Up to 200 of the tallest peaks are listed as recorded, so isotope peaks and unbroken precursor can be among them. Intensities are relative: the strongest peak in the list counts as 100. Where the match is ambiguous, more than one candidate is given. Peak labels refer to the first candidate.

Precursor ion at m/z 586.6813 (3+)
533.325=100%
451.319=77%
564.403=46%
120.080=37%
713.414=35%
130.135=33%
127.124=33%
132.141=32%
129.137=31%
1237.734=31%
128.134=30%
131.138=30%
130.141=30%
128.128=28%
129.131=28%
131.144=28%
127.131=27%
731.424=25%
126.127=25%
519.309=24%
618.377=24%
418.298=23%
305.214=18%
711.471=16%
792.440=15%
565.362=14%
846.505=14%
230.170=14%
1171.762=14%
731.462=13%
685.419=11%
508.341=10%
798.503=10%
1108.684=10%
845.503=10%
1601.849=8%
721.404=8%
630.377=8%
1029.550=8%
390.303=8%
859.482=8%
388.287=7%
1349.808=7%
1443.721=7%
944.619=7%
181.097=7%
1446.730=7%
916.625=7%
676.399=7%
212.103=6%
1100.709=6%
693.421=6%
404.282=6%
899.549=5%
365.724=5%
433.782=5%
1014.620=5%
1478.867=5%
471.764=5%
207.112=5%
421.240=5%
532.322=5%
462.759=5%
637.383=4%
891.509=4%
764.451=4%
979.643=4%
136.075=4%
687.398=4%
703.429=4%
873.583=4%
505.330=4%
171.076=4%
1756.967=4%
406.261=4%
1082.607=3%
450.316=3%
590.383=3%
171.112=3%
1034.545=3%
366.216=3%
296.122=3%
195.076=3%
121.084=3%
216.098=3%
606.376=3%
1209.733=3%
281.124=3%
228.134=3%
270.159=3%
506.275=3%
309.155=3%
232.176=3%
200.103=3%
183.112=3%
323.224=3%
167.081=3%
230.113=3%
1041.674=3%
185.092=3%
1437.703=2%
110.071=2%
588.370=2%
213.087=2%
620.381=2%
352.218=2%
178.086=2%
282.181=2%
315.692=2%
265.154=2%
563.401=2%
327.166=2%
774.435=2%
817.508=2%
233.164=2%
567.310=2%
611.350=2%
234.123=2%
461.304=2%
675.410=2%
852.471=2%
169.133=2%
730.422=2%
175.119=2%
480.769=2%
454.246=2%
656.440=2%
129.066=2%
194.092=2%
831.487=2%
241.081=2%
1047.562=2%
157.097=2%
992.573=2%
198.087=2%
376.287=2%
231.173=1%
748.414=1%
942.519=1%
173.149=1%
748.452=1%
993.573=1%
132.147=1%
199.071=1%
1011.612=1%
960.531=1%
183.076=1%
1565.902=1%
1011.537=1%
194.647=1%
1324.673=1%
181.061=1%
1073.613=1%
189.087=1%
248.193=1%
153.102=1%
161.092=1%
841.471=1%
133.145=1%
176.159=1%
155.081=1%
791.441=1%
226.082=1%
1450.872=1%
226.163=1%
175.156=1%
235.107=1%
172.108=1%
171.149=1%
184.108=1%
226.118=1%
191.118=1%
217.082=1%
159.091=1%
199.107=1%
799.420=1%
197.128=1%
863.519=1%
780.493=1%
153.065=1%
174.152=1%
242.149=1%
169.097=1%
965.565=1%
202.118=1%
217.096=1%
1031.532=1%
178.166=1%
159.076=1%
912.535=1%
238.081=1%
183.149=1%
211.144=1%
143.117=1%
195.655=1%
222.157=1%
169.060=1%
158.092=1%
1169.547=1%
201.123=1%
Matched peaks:
451.319,y1 +K[TMTpro]
226.163,y1²⁺
564.403,y2 +L
711.471,y3 +F
798.503,y4 +S
899.549,y5 +T
418.298,b1 +[TMTpro]-L
533.325,b2 +D
630.377,b3 +P
731.424,b4 +T
859.482,b5 +Q
960.531,b6 +T
1047.562,b7 +S
780.493,y4-H2O
713.414,b4-H2O
841.471,b5-H2O
942.519,b6-H2O
1029.550,b7-H2O
390.303,a1
505.330,a2
703.429,a4
831.487,a5
161.092,internal TS-CO
171.076,internal TS-H2O
171.112,internal PT-CO
181.097,internal PT-H2O
185.092,internal DP-CO
189.087,internal TS
199.107,internal PT
202.118,internal TQ-CO
207.112,internal SF-CO
212.103,internal TQ-H2O
213.087,internal DP
217.096,internal SF-H2O
230.113,internal TQ
235.107,internal SF
309.155,internal PTQ-H2O
327.166,internal PTQ
120.080,imm. F
305.214,whole tag
126.127,reporter ion
127.124,reporter ion
127.131,reporter ion
128.128,reporter ion
128.134,reporter ion
129.131,reporter ion
129.137,reporter ion
130.135,reporter ion
130.141,reporter ion
131.138,reporter ion
131.144,reporter ion
132.141,reporter ion
132.147,reporter ion
133.145,reporter ion
121.084,imm. F iso1
Candidate: [TMTpro]-LDPTQTSFLK[TMTpro]
Probability: 0.99
Runners-up: none
PTMs: a TMTpro tag on the N-terminus and a TMTpro tag on K10; Molecular formula: C68[13C]14H134N14[15N]4O23; Calculated monoisotopic mass: 1757.0220 Da; Cleavages seen: 9 of 9; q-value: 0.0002; Species: Mus musculus; Observed mass: 1757.022 Da; Order taken from the database: none

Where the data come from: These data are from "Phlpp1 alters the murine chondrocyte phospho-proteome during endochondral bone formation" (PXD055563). The sample comes from Mus musculus. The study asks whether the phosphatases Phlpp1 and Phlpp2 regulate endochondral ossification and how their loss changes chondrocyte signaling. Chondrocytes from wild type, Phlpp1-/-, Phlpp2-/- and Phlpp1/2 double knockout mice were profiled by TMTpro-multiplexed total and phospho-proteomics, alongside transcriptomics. Proteolysis was carried out with trypsin. The mass spectrometer used for acquisition was Orbitrap Fusion Lumos.